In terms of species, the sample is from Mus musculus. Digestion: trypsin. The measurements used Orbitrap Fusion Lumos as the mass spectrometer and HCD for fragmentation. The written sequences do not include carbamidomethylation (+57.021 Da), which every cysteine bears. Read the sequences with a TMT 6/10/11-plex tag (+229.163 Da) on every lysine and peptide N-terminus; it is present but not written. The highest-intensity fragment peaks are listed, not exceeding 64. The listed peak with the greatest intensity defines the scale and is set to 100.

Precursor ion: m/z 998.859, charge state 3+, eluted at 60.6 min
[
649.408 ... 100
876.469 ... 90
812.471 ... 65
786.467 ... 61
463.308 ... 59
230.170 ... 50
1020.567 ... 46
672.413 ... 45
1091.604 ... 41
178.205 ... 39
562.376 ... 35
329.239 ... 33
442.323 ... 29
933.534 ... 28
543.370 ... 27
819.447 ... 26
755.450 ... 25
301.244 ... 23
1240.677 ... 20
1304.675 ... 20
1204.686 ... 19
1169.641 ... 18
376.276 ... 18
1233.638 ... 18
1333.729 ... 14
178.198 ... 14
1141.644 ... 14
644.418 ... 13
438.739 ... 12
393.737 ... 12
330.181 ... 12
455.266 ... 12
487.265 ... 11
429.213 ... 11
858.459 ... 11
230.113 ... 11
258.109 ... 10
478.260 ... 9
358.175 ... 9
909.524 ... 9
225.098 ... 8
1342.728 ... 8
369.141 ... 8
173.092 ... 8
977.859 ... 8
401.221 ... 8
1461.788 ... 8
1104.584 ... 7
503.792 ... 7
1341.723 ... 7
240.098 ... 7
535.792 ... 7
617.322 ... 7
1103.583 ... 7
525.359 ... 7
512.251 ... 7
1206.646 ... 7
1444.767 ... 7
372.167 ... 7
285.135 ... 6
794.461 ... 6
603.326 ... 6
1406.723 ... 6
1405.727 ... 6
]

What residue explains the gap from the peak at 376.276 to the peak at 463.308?
The spacing of 87.032 matches serine (S), whose residue mass is 87.032.

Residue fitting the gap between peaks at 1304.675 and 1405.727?
The difference is 101.052, which corresponds to threonine (T), residue mass 101.048.

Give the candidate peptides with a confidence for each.
* VLTEM(+15.99)GPPYATQQELASFHSVSK - 99%

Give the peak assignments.
173.09  internal-AT
225.10  internal-HS
230.11  internal-TQ
230.17  whole tag
240.10  internal-QE-H2O
258.11  internal-QE
285.14  internal-FH
301.24  a1
329.24  b1
358.18  internal-PPY
372.17  internal-SFH
376.28  y1
393.74  y5++
429.21  internal-PPYA
442.32  b2
463.31  y2
525.36  b3-H2O
543.37  b3
562.38  y3
644.42  a4
649.41  y4
672.41  b4
755.45  b5-CH4SO
786.47  y5
812.47  b6-CH4SO
819.45  b5
858.46  b6-H2O
876.47  b6
909.52  b7-CH4SO
933.53  y6
1020.57  y7
1091.60  y8
1169.64  b9-CH4SO
1204.69  y9
1233.64  b9
1240.68  b10-CH4SO
1304.68  b10
1333.73  y10
1341.72  b11-CH4SO
1342.73  b11-CH4SO isotope
1405.73  b11
1406.72  b11 isotope
1444.77  y11-NH3
1461.79  y11

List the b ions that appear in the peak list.
b1, b2, b3, b4, b5, b6, b9, b10 and b11.

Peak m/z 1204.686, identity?
The ion y9 gives the peak at m/z 1204.686; it corresponds to the last 9 residues (LASFHSVSK), charge 1+.

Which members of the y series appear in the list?
y1, y2, y3, y4, y5, y6, y7, y8, y9, y10 and y11.

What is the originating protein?
Alanine aminotransferase 1 (Gpt, Q8QZR5), residues 292 to 314.